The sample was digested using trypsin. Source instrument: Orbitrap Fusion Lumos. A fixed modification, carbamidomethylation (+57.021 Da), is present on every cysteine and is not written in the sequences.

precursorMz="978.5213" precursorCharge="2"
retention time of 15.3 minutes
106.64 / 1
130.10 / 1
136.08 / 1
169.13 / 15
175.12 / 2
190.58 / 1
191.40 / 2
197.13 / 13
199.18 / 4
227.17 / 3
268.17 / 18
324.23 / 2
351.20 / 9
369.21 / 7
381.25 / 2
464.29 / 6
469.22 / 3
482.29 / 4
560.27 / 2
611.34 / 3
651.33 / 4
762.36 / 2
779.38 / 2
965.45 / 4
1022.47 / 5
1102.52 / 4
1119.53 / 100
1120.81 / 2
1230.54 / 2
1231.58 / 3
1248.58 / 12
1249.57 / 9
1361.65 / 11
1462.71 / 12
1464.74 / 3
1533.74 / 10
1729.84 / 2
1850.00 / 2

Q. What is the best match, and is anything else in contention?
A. {"LLPVATLEPGWQFGSAGGR": "confident"}

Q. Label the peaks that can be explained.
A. {"PV-28 internal": 169.13, "y_1": 175.12, "PV internal": 197.13, "a_2": 199.18, "b_2": 227.17, "PVA internal": 268.17, "b_3": 324.23, "PVAT internal": 369.21, "LPVA internal": 381.25, "PGWQ internal": 469.22, "PVATL internal": 482.29, "y_11^2+": 560.27, "PVATLE internal": 611.34, "y_7": 651.33, "y_8-17": 762.36, "y_8": 779.38, "y_9": 965.45, "y_10": 1022.47, "y_11-17": 1102.52, "y_11": 1119.53, "y_12": 1248.58, "y_13": 1361.65, "y_14": 1462.71, "y_15": 1533.74, "y_17": 1729.84}